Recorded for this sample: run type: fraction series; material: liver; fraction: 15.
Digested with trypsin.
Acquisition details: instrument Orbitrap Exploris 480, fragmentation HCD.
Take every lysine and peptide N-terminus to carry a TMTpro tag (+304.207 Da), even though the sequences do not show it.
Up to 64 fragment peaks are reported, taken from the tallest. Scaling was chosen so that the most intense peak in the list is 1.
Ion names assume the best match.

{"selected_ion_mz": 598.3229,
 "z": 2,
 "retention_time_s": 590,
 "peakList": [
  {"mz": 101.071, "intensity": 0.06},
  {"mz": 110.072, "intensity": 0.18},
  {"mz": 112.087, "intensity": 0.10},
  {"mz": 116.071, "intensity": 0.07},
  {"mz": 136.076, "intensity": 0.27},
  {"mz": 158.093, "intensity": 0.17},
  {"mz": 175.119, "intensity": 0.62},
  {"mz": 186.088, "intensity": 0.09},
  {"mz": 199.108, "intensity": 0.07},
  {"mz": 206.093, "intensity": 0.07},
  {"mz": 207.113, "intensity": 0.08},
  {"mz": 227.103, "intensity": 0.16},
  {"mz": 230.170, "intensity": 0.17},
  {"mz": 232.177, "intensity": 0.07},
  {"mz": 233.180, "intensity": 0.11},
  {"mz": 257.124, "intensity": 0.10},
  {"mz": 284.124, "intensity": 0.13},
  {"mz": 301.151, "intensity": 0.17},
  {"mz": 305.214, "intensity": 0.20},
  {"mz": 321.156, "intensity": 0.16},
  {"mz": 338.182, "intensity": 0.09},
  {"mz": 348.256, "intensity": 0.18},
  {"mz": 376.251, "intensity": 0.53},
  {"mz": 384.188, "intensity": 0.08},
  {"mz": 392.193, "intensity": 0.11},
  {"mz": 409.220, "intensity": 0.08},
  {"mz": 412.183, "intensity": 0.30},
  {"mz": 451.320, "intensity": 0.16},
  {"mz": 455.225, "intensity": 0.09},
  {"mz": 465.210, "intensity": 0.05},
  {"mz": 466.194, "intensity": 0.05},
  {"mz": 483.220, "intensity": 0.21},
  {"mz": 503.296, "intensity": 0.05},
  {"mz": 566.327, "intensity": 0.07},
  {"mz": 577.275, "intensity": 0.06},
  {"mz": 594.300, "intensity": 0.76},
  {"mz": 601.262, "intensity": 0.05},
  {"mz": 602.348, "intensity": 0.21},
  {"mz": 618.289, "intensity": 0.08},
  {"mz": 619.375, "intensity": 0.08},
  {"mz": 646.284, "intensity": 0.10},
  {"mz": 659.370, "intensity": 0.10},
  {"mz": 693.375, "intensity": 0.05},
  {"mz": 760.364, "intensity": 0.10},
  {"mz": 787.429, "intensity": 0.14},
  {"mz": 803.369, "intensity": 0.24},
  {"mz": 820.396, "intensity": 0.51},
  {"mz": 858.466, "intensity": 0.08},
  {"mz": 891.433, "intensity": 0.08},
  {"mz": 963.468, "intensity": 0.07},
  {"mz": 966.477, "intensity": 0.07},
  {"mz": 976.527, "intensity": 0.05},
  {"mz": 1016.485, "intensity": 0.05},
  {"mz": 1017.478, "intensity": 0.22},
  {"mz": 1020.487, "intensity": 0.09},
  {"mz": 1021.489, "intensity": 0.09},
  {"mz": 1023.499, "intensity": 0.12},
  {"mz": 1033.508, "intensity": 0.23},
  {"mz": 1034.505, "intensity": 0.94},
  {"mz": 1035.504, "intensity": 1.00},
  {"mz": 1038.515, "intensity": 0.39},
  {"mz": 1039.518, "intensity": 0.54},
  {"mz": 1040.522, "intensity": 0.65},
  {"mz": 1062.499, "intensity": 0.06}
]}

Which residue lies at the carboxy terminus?
The residue is arginine (R).

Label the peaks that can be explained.
175.119,y1 +R
338.182,y2 +Y
409.220,y3 +A
594.300,y5 +GQ
820.396,y7 +PE
376.251,b1 +A
602.348,b3 +PE
659.370,b4 +G
787.429,b5 +Q
858.466,b6 +A
158.093,y1-NH3
321.156,y2-NH3
392.193,y3-NH3
577.275,y5-NH3
803.369,y7-NH3
348.256,a1
257.124,int. GQA
284.124,int. PEG
412.183,int. PEGQ
483.220,int. PEGQA
646.284,int. PEGQAY
101.071,Q immonium
112.087,R-NH3 immonium
136.076,Y immonium
305.214,cleaved tag

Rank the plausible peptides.
APEGQAYR (confidence 99%)

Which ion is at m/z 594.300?
m/z 594.300 = y5; the last 5 residues (GQAYR), charge 1+.

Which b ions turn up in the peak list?
b1, b3, b4, b5 and b6.